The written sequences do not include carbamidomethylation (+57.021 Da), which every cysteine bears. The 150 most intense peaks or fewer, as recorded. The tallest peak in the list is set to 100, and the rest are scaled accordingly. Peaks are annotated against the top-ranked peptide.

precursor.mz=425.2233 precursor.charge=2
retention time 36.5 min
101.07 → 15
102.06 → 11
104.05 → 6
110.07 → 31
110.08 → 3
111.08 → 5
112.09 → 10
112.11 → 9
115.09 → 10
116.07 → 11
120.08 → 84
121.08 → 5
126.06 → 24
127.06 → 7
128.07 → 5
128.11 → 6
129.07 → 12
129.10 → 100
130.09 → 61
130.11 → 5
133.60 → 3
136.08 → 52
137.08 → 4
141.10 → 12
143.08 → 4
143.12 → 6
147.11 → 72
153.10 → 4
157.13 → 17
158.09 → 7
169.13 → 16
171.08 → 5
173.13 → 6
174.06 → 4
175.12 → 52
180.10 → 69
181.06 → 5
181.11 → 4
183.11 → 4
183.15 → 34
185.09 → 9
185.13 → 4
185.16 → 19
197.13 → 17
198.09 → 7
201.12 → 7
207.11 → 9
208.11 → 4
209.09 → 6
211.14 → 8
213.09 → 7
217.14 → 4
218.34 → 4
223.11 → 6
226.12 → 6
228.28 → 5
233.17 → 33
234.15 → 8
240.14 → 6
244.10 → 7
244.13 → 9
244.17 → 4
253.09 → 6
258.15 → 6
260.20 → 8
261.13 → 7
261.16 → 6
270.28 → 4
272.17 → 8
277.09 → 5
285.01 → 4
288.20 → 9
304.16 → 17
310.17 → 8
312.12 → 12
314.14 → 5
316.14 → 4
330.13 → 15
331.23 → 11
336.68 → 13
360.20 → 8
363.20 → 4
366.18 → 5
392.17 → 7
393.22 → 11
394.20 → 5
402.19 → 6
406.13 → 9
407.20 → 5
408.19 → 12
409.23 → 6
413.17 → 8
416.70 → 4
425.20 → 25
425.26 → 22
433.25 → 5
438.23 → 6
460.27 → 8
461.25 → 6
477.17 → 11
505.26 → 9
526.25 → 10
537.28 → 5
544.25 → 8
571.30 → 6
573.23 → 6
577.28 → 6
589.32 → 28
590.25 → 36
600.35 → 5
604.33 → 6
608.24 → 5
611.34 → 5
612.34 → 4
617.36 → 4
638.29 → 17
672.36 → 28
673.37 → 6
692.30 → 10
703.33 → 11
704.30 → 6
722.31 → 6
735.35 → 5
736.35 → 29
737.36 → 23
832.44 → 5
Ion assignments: 102.06 -> Imm-E, 104.05 -> Imm-M, 129.10 -> y1-H2O, 130.09 -> y1-NH3, 130.11 -> y1-H2O iso1, 147.11 -> y1, 197.13 -> b2-CH4SO, 260.20 -> y2, 261.13 -> b2, 331.23 -> y3, 393.22 -> precursor-CH4SO++, 460.27 -> y4, 571.30 -> y5-H2O, 589.32 -> y5, 590.25 -> b5, 672.36 -> y6-CH4SO, 703.33 -> b6, 736.35 -> y6, 737.36 -> y6 iso1
Putative IDs:
* LM[Oxidation]EEALK | 99%
Modified residues: oxidation on M2
Molecular formula: C36H64N8O13S
Calculated monoisotopic mass: 848.4314 Da
Precursor error: +0.8 ppm
Share of listed intensity explained: 30%
Bonds covered: 6 of 6
Observed mass: 848.432 Da

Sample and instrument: The sample material stems from Bombyx mori. Recorded for this sample: material: whole animal; time: egg, freshly laid (white); stage: egg. Protein cleavage by trypsin. Instrument = Orbitrap Exploris 480; fragmentation = HCD.